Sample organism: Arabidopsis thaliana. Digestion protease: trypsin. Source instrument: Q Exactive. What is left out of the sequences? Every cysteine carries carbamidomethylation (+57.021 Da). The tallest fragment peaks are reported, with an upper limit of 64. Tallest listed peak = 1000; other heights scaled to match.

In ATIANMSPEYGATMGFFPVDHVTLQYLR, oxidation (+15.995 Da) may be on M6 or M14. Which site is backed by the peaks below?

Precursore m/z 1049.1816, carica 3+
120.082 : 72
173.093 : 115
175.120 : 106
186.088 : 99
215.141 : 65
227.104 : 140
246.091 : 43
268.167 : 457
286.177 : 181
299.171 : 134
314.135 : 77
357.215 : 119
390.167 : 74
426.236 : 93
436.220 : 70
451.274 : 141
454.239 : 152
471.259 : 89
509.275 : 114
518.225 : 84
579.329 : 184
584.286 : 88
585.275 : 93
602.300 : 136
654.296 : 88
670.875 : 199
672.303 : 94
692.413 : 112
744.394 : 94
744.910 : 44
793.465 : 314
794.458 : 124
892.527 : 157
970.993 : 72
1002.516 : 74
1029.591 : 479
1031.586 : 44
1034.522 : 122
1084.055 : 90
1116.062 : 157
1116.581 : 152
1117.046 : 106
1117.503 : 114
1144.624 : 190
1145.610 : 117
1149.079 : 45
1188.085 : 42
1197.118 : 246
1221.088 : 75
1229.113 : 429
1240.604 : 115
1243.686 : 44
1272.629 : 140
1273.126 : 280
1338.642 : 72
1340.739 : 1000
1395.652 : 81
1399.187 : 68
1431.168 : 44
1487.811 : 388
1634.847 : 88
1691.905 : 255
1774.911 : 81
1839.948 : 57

Compatible with y19 2+ at 1116.062, y21 2+ at 1229.113 and y22 2+ at 1272.629: M14. Not compatible: M6. Position of the modification: M14. Written out: ATIANMSPEYGATM[Oxidation]GFFPVDHVTLQYLR.

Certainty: 99%
Fragment assignments: 1340.74 y11 | 1029.59 y8 | 268.17 b3-H2O | 1229.11 y21 2+ | 1487.81 y12 | 793.47 y6 | 1273.13 y22 2+ M+1 | 1691.91 y14 | 670.88 y11 2+ | 1144.62 y9 | 579.33 y4 | 286.18 b3 | 892.53 y7 | 1116.06 y19 2+ | 454.24 b5-NH3 | 451.27 y3 | 227.10 int. PE | 1272.63 y22 2+ | 602.30 b6 | 299.17 int. IAN | 1034.52 y18 2+ | 357.22 b4 | 173.09 b2 | 1117.50 b11-H2O | 692.41 y5 | 175.12 y1 | 186.09 int. AN | 672.30 b7-NH3 | 585.28 b6-NH3 | 1084.06 y19-CH4SO 2+ | 471.26 b5 | 584.29 b6-H2O | 518.23 int. PEYGA | 314.14 int. SPE | 390.17 int. PEY | 120.08 imm(F) | 215.14 int. TI | 1243.69 y10 | 246.09 int. NM